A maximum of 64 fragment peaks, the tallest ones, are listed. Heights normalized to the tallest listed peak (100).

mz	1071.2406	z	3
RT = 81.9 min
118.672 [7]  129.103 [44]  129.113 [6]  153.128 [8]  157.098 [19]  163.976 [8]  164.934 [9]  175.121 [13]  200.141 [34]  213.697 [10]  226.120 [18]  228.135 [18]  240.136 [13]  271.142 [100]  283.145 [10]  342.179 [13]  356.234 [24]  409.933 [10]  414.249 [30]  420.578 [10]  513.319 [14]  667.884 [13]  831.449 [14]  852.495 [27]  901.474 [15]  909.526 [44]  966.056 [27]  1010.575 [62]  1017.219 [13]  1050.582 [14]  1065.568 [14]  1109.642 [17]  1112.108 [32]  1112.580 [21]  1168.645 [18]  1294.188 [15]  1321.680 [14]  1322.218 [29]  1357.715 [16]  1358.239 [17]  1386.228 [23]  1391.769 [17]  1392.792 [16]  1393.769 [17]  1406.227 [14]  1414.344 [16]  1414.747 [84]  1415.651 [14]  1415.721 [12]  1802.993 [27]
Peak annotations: no assignments
Best candidate: unknown
Measured neutral mass: 3210.700 Da

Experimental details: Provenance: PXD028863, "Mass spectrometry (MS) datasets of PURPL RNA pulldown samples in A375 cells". The sample is from Homo sapiens. Experimental condition: strain: A375; material: cell lysate; treatment: RNA pulldown bait EGFP RNA (control); extract: RNA pulldown, in-gel trypsin digest. The proteins underwent trypsin digestion. The instrument was Orbitrap Fusion, and the fragmentation method was HCD.